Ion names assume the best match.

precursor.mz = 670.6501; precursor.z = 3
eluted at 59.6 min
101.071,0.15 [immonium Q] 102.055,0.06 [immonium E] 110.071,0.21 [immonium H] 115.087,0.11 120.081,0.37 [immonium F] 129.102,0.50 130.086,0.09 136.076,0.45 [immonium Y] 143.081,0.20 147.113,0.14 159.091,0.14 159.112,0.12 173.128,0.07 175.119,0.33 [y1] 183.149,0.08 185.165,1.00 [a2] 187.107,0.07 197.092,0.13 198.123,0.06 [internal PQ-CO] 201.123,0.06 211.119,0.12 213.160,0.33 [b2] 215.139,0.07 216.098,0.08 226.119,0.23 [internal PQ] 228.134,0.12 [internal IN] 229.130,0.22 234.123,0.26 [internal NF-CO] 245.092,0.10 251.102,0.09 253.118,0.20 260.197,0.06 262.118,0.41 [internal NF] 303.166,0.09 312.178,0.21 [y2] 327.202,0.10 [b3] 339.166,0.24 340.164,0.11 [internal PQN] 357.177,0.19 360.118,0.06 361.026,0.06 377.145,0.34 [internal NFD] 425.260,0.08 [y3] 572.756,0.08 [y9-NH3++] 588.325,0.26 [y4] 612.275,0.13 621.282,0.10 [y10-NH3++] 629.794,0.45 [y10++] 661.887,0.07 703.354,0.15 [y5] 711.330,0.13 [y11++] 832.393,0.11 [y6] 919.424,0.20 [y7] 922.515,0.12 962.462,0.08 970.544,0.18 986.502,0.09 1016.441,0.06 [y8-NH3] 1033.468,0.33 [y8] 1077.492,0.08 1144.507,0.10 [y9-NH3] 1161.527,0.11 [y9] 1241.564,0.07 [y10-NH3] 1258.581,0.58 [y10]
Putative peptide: VINFDYPQNSEDYIHR, firm
Theoretical neutral mass: 2008.9279 Da
Mass error: +0.3 ppm
Bond coverage: 13 of 15
Protein match: ATP-dependent RNA helicase p62 (Rm62, P19109)
Measured neutral mass: 2008.928 Da
Order not fixed by the main ion series: V1-I2, F4-D5

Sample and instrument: The sample is from Drosophila melanogaster. Digestion was done with trypsin. Instrument = Q Exactive; fragmentation = HCD.